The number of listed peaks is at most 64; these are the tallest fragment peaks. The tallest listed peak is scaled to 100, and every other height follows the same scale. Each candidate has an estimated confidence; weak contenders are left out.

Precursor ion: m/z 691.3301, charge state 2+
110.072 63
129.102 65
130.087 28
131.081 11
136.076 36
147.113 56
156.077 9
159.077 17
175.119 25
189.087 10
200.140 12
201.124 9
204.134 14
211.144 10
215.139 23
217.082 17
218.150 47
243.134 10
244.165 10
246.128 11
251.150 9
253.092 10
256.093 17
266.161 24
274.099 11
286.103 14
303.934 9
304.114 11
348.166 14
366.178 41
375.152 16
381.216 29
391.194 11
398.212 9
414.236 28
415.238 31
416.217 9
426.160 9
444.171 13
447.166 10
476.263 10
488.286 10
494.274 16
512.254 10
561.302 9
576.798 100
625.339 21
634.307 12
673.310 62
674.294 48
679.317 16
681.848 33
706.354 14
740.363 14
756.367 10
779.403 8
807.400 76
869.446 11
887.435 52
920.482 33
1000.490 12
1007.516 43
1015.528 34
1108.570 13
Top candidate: ASDTSITW(diox)NNLK
How sure: highly likely
Alternatives: nothing close
Modifications: dioxidation on W8
Theoretical neutral mass: 1380.6521 Da
Precursor mass error: -4.7 ppm
Matched intensity: 31%
Cleavages seen: 8 of 11
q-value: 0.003
Neutral mass: 1380.646 Da
Interpreted peaks: 807.400 is y6, 129.102 is y1-18, 147.113 is y1, 1007.516 is y8, 920.482 is y7, 130.087 is y1-17, 256.093 is b3-18, 159.077 is b2, 375.152 is b4, 706.354 is y5, 286.103 is internal-SDT-18, 444.171 is b5-18, 1108.570 is y9, 274.099 is b3, 131.081 is a2, 304.114 is internal-SDT, 488.286 is y4, 447.166 is internal-W(diox)NN

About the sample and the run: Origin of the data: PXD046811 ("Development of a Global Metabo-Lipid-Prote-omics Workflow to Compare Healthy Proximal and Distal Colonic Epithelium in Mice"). Source organism: Mus musculus. Sample details: genotype: wild type; health: healthy. Digest: trypsin. Peptides were fragmented with HCD and the spectra were recorded on Q Exactive HF-X.